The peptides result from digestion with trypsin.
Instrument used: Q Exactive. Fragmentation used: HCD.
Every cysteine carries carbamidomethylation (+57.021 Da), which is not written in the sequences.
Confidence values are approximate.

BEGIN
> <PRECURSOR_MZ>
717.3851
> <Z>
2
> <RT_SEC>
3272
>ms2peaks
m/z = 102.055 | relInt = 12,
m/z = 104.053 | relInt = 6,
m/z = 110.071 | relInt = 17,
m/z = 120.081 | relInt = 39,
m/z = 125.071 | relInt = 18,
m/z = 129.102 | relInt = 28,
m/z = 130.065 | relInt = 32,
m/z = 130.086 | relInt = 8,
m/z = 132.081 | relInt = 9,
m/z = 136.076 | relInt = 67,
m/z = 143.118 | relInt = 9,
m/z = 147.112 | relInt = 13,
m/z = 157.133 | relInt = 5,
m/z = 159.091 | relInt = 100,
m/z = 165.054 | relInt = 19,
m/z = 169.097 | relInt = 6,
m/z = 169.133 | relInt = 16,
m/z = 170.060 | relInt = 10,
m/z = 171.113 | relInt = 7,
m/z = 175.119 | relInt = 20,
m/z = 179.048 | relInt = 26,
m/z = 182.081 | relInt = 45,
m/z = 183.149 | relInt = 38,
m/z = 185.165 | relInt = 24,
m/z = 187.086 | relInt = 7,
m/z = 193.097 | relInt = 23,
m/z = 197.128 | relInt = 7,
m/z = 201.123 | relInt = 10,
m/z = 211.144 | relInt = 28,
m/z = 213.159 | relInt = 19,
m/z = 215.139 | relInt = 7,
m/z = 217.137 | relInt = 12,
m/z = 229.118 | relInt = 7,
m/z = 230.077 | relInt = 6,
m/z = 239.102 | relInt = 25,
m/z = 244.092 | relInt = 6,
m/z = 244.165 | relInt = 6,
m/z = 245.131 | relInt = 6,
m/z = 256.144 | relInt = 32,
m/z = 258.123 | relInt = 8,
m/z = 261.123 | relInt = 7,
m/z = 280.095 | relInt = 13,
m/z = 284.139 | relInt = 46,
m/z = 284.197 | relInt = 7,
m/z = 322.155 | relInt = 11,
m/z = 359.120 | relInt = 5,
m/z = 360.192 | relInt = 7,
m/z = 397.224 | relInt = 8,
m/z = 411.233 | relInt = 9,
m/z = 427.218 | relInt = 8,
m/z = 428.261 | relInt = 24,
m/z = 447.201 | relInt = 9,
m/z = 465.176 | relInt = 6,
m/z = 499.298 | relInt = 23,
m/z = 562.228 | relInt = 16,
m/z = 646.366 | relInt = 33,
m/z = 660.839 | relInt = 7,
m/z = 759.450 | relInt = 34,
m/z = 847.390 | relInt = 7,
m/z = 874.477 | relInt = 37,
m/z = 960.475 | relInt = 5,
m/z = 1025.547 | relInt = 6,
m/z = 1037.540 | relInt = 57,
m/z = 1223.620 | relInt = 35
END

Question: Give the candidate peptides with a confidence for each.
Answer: LPWYDLFAPVGR
Assignment confidence: 99%

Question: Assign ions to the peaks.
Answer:
ion	m/z
immonium W	159.09
immonium Y	136.08
y9	1037.54
internal PW	284.14
immonium F	120.08
a2	183.15
y8	874.48
y10	1223.62
y7	759.45
y6	646.37
internal PW-CO	256.14
b2	211.14
y4	428.26
y5	499.30
y1	175.12
internal PV-CO	169.13
internal PWYD	562.23
internal DL-CO	201.12
y4-NH3	411.23
internal PWY	447.20
b3	397.22
internal PV	197.13
y11++	660.84
internal DL	229.12
internal WYD	465.18
internal AP	169.10